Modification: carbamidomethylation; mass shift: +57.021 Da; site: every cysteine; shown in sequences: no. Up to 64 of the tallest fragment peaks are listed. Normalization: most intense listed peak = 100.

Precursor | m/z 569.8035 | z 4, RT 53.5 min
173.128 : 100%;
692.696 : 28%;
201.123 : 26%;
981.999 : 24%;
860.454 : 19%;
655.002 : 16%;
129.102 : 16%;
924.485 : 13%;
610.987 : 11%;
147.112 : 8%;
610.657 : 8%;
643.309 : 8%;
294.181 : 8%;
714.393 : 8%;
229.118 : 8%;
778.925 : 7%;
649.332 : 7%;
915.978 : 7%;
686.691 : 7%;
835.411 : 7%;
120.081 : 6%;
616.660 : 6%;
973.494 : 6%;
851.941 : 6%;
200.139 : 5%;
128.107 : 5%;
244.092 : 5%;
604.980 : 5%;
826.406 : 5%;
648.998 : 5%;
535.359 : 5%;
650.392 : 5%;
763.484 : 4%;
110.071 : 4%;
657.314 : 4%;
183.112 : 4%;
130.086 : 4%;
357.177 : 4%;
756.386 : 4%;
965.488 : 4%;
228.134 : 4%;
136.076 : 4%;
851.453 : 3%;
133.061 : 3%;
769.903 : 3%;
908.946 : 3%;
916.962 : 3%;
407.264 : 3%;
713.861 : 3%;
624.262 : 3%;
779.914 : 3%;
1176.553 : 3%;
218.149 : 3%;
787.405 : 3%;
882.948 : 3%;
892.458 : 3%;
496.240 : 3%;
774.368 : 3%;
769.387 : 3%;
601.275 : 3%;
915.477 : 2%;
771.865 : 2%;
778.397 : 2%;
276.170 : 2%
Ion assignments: y1 at 147.11 | y2 at 294.18 | y3 at 407.26 | y4 at 535.36 | y5 at 650.39 | y12^2 at 778.93 | y13^2 at 860.45 | y14^2 at 924.49 | y14^3 at 616.66 | y15^2 at 982.00 | y15^3 at 655.00 | y16^3 at 692.70 | b2 at 201.12 | y1-H2O at 129.10 | y1-NH3 at 130.09 | y2-H2O at 276.17 | y13-H2O^2 at 851.45 | y13-NH3^2 at 851.94 | y14-H2O^2 at 915.48 | y14-NH3^2 at 915.98 | y15-NH3^2 at 973.49 | b2-H2O at 183.11 | a2 at 173.13 | int(ID) at 229.12 | int(DQ) at 244.09 | int(IDQ) at 357.18 | H immonium at 110.07 | F immonium at 120.08 | Y immonium at 136.08
Candidate sequences:
  SIIDQYELREEHLDKIFK (confidence 99%)
Intensity explained: 70%; Backbone bonds with an ion: 10 of 17; Protein: Beta-taxilin (TXLNB, Q8N3L3); Observed mass: 2275.185 Da; Stretches of unproven order: S1-I2, E7-L13

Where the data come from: organism=Homo sapiens. Digestion enzyme: trypsin. The fragments were produced by HCD.